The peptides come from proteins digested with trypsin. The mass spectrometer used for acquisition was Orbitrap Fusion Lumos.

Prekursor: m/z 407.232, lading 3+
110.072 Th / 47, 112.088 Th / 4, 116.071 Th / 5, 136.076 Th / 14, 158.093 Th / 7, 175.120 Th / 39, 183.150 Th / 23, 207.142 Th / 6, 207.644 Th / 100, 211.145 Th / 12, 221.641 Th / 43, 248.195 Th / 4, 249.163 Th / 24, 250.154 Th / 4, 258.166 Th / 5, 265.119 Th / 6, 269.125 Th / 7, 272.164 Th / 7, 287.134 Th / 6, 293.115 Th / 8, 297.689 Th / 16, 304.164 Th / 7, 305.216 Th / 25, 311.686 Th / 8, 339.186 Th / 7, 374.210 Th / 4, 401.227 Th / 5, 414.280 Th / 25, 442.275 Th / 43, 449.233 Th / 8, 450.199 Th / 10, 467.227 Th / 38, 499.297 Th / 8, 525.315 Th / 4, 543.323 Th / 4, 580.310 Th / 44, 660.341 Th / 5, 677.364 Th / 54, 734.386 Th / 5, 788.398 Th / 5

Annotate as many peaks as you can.
* 110.072 = imm H
* 112.088 = imm R-17
* 136.076 = imm Y
* 158.093 = y1-17
* 175.120 = y1
* 183.150 = internal-PL-28
* 211.145 = internal-PL
* 221.641 = b1^2
* 265.119 = internal-YE-28
* 272.164 = b2^2
* 287.134 = y2-17
* 293.115 = internal-YE
* 304.164 = y2
* 305.216 = intact tag
* 311.686 = b3-18^2
* 339.186 = y5^2
* 374.210 = internal-PLY
* 401.227 = precursor-18^3
* 414.280 = a1
* 442.275 = b1
* 450.199 = y3-17
* 467.227 = y3
* 525.315 = b2-18
* 543.323 = b2
* 580.310 = y4
* 660.341 = y5-17
* 677.364 = y5

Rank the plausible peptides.
* [TMTpro]-HTPLYER - 99%

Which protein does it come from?
Constitutive coactivator of PPAR-gamma-like protein 1 (FAM120A, Q6A0A9), residues 425 to 431.

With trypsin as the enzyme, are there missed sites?
None.

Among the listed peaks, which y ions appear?
y1, y2, y3, y4 and y5.